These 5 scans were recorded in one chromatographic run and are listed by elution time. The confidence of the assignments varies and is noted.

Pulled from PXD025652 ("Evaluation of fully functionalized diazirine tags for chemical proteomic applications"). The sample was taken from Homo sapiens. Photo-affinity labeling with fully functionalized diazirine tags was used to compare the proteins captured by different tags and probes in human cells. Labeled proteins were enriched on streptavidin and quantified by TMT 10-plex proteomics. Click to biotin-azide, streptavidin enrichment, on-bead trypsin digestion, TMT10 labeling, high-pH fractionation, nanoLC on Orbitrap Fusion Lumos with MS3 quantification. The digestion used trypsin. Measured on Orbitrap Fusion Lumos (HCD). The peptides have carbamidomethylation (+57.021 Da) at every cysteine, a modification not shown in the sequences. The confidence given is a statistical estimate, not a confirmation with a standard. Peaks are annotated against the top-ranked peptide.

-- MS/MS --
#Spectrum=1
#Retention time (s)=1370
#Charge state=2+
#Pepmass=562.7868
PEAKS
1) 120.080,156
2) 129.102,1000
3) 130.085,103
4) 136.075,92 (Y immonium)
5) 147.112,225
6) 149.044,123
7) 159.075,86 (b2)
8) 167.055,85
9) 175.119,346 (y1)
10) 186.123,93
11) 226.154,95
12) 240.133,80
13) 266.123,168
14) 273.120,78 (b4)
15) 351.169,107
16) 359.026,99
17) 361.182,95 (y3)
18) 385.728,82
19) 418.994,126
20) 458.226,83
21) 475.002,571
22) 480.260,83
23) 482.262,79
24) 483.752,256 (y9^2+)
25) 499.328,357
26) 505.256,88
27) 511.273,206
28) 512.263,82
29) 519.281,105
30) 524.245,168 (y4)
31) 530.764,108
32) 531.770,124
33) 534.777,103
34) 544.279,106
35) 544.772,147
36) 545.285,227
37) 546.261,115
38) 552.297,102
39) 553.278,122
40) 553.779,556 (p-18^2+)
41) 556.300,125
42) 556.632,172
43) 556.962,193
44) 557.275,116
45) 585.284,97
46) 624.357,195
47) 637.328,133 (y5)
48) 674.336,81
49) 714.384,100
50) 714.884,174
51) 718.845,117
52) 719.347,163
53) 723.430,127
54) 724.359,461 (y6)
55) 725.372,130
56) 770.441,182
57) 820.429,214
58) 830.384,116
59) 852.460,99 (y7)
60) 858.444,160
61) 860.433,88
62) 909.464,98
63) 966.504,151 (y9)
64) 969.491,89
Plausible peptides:
1. GTGGKSIYGER 99%
Modified residues: none | Elemental formula: C47H77N15O17 | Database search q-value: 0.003 | Measured neutral mass: 1123.559 Da

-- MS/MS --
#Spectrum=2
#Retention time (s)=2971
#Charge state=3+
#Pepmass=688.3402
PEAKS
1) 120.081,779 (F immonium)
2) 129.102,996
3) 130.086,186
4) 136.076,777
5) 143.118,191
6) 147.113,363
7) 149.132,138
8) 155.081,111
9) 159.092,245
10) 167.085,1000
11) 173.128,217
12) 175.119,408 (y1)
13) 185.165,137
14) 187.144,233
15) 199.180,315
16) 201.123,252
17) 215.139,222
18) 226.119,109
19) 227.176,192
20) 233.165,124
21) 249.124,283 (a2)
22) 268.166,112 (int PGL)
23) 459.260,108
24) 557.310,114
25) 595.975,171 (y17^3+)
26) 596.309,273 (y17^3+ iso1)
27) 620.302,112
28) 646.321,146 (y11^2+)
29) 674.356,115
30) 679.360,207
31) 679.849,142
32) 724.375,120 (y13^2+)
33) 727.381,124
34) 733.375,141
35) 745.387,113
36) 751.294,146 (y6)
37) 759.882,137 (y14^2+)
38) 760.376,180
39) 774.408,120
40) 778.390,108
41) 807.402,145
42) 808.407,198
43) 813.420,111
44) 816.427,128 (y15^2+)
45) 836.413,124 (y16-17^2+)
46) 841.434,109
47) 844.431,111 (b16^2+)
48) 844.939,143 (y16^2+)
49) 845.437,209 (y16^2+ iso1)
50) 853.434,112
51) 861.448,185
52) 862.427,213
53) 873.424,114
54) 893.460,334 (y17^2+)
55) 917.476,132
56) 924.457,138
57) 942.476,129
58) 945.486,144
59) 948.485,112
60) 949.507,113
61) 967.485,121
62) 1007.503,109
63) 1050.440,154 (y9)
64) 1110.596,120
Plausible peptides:
1. EFPGLAGVKIAEVDCTAER picked at isotope +1 90%
Modified residues: only the fixed ones | Elemental formula: C89H144N24O30S | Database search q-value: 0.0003 | Measured neutral mass: 2061.999 Da (M+1 peak)

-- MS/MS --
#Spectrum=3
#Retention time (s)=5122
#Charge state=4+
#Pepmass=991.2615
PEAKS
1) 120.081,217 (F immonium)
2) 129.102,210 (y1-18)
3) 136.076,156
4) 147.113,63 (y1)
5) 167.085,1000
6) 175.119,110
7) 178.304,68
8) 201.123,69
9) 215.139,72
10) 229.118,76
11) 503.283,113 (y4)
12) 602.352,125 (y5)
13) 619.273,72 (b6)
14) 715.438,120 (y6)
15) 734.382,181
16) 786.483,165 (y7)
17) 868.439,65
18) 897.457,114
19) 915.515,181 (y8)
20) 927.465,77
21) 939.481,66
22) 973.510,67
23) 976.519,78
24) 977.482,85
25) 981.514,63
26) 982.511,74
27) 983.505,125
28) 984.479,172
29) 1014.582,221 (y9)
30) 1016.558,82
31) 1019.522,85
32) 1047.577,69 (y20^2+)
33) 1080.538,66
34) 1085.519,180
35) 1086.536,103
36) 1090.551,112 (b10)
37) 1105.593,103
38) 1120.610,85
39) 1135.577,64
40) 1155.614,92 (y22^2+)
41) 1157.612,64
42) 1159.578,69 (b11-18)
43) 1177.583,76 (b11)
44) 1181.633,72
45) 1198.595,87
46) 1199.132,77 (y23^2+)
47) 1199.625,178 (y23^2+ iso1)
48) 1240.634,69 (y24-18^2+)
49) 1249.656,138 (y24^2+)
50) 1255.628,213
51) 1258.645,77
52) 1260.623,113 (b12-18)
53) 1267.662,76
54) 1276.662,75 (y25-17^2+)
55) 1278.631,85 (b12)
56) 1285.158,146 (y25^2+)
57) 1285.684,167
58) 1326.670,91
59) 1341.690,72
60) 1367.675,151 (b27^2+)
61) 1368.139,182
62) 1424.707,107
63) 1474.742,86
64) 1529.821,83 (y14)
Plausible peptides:
1. AGDEFVEKTLSTIATSTDAASVVHSTDLVVEAIVENLK picked at isotope +2 99%
Modified residues: none | Elemental formula: C172H283N43O63 | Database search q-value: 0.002 | Measured neutral mass: 3961.017 Da (M+2 peak)

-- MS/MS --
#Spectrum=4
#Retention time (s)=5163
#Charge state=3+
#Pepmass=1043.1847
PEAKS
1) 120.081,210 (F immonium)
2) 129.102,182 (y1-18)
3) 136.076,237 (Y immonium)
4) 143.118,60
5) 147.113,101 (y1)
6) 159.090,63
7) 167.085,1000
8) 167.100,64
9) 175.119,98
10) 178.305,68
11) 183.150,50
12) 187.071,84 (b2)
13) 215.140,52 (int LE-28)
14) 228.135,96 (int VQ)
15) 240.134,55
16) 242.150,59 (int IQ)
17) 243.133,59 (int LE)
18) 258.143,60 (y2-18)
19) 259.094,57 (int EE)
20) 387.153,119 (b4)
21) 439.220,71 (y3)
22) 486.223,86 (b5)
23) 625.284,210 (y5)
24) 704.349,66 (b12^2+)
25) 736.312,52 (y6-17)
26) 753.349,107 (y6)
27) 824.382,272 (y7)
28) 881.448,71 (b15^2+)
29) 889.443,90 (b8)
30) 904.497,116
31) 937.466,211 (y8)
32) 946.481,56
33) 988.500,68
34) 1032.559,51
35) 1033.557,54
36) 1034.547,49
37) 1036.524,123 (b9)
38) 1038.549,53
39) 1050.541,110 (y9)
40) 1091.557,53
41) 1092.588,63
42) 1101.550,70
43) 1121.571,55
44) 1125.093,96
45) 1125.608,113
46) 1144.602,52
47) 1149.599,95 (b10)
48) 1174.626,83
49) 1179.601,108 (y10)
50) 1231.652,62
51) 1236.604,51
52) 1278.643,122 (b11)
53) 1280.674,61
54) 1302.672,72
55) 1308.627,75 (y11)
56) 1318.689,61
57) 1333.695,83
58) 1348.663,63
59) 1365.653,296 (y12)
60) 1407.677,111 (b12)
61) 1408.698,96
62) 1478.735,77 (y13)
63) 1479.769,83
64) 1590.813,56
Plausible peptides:
1. DAEAVQKFFLEEIQLGEELLAQGEYEK picked at isotope +1 95%
Modified residues: none | Elemental formula: C141H216N32O48 | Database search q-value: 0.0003 | Measured neutral mass: 3126.532 Da (M+1 peak)

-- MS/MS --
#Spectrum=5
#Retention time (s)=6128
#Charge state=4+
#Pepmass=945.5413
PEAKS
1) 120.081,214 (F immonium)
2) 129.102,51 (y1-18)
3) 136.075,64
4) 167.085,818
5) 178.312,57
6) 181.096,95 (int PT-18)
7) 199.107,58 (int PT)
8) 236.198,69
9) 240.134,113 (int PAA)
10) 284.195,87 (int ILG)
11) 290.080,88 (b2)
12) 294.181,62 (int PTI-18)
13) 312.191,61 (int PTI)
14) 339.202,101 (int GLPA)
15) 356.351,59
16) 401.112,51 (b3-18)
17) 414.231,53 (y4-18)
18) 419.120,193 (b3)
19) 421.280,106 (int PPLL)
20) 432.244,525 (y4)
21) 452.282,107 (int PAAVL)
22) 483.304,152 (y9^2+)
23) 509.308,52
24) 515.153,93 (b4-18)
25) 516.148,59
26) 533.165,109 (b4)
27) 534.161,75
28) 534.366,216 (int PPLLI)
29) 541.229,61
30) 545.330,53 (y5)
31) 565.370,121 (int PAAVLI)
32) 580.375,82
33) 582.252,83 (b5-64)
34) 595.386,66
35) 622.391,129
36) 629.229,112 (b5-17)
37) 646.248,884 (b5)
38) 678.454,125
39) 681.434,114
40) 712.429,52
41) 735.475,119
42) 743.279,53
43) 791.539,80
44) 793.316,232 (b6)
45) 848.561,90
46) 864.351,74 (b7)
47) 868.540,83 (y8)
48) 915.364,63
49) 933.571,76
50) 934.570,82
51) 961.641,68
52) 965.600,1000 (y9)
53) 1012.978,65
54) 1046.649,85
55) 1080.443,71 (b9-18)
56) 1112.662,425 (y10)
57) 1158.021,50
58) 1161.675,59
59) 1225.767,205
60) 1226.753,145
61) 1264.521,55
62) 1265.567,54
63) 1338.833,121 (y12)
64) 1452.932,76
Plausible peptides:
1. (+27.99)-M(+15.99)NENLFASFIAPTILGLPAAVLIILFPPLLIPTSK 35%
Measured neutral mass: 3778.136 Da